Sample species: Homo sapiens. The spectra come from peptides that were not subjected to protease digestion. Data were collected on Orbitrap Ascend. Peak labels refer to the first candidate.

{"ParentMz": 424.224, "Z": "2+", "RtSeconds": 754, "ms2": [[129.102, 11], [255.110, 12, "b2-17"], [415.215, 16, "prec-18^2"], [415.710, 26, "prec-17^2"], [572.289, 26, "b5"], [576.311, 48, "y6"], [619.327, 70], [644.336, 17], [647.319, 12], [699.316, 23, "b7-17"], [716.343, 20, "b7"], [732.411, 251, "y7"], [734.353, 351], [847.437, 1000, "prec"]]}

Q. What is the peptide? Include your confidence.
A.
1. DRGSRGSL - very strong, 99%

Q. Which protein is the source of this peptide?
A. Acyl-CoA-binding domain-containing protein 5 (ACBD5, Q5T8D3), residues 438 to 445.

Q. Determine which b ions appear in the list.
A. b5 and b7.

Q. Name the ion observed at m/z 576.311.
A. At m/z 576.311: y6, corresponding to the last 6 residues (GSRGSL), charge 1+.